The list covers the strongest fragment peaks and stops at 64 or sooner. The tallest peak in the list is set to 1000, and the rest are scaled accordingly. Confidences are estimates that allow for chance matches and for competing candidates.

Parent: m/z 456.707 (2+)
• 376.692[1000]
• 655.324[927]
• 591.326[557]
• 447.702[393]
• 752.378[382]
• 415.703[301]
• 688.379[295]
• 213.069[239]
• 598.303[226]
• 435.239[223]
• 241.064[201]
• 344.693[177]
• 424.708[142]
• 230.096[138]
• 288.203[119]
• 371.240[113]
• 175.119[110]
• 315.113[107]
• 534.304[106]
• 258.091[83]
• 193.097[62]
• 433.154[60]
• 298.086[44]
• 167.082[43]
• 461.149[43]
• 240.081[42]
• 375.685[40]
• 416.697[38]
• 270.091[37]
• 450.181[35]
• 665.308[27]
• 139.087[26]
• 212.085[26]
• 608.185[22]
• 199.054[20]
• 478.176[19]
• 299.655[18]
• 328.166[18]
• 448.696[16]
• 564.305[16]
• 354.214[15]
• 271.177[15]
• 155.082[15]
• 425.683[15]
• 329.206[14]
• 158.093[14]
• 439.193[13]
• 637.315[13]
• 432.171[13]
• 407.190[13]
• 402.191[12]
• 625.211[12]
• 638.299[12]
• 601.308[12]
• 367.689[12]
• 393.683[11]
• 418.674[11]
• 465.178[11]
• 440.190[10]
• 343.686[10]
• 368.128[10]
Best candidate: C[Carbamidomethyl]PGYM[Oxidation]LR
Confidence: high
Not ruled out: none in contention
Mods: carbamidomethylation on C1 and oxidation on M5
Elemental formula: C38H61N11O11S2
Explained intensity: 79%
Cleavages seen: 6 of 6
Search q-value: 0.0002
Taxon: Dehalococcoides mccartyi
Observed mass: 911.399 Da
Stretches of unproven order: none
Peak identities:
m/z 155.082: int PG
m/z 158.093: y1-NH3+
m/z 175.119: y1+
m/z 230.096: a2+
m/z 240.081: b2-H2O+
m/z 258.091: b2+
m/z 271.177: y2-NH3+
m/z 288.203: y2+
m/z 299.655: y4++
m/z 315.113: b3+
m/z 328.166: y5++
m/z 344.693: y6-CH4SO++
m/z 368.128: int GYM[Oxidation]
m/z 371.240: y3-CH4SO+
m/z 376.692: y6++
m/z 424.708: parent-CH4SO++
m/z 435.239: y3+
m/z 447.702: parent-H2O++
m/z 450.181: a4+
m/z 465.178: int PGYM[Oxidation]
m/z 478.176: b4+
m/z 534.304: y4-CH4SO+
m/z 591.326: y5-CH4SO+
m/z 598.303: y4+
m/z 625.211: b5+
m/z 638.299: y5-NH3+
m/z 655.324: y5+
m/z 688.379: y6-CH4SO+
m/z 752.378: y6+

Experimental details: Sample origin: Dehalococcoides mccartyi CBDB1. Sample details: strain: CBDB1; material: cells; medium: carbonate-buffered synthetic medium with acetate, hydrogen and 1,2,3-trichlorobenzene. Proteins were proteolysed with trypsin.